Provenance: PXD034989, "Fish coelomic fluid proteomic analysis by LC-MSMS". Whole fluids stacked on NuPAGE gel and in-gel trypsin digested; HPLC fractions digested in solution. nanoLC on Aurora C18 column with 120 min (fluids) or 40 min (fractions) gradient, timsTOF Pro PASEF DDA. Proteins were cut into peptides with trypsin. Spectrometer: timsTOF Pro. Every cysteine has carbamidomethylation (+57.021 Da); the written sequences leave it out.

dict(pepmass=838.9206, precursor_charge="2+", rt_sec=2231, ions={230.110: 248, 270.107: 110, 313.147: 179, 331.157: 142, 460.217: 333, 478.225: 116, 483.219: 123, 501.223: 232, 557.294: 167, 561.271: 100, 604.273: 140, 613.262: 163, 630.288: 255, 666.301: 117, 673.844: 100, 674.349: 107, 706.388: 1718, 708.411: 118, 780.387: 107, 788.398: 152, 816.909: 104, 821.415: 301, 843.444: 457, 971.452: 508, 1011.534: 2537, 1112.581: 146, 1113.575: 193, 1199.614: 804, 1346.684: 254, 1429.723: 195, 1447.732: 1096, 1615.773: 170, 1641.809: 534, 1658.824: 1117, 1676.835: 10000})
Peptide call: TQTFSTPAHPSALYR
Assignment confidence: high
Close rivals: none
PTMs: none
Bond coverage: 8 of 14
Neutral mass: 1675.827 Da
Stretches of unproven order: P7-A8, P10-R15
Ions assigned: [(706.39, "y6"), (843.44, "y7 +H"), (1011.53, "y9 +PA"), (1112.58, "y10 +T"), (1199.61, "y11 +S"), (1346.68, "y12 +F"), (673.84, "y12++"), (1447.73, "y13 +T"), (788.40, "y14++ +Q"), (230.11, "b2 +TQ"), (331.16, "b3 +T"), (478.23, "b4 +F"), (666.30, "b6 +ST"), (971.45, "b9 +PAH"), (1429.72, "y13-H2O"), (313.15, "b3-H2O"), (460.22, "b4-H2O"), (1676.84, "prec"), (674.35, "y12++ 13C")]